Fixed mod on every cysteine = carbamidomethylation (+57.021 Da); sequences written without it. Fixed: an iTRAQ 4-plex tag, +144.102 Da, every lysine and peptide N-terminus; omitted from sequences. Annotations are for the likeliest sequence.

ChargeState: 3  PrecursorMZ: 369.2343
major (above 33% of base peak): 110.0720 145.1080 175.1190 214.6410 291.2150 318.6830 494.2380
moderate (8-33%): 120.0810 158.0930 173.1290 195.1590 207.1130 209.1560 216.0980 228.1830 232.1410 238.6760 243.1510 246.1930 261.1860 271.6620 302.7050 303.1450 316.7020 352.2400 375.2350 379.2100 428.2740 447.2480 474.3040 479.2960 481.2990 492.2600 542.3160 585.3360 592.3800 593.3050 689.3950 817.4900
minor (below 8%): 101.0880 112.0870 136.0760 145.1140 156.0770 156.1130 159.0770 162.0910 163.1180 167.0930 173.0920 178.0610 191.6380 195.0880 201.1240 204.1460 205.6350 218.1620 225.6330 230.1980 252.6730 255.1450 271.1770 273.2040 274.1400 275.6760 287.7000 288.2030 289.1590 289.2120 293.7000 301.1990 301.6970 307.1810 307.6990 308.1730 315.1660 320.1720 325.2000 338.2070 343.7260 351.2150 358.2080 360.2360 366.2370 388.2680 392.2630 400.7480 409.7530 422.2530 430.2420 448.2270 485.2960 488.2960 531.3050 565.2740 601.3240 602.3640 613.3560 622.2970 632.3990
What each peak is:
| m/z | ion |
|---|---|
| 175.1190 | y1 |
| 145.1080 | whole tag |
| 316.7020 | b3^2+ |
| 375.2350 | y3 |
| 158.0930 | y1-NH3 |
| 474.3040 | y4 |
| 689.3950 | y6 |
| 585.3360 | y5-NH3 |
| 209.1560 | b1^2+ |
| 271.1770 | y2-NH3 |
| 400.7480 | b5-H2O^2+ |
| 288.2030 | y2 |
| 112.0870 | imm R-NH3 |
| 366.2370 | b4^2+ |
| 632.3990 | b3 |
| 358.2080 | y3-NH3 |
| 252.6730 | b2^2+ |
| 409.7530 | b5^2+ |
| 602.3640 | y5 |
| 307.6990 | b3-H2O^2+ |
Leading candidate: KSQVSIR - 99%
Modified residues: only the fixed ones | Molecular formula: C42[13C]6H88N14[15N]2O13 | Calculated mass: 1104.6859 Da | Protein: High affinity copper uptake protein 1 (Slc31a1, Q8K211) | Order taken from the database: none

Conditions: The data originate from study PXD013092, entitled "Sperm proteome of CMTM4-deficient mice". In terms of species, the sample is from Mus musculus. Experimental condition: material: sperm; itraq mix: Cmtm4 knockout and wild type. Proteins were proteolysed with trypsin. Run on Q Exactive.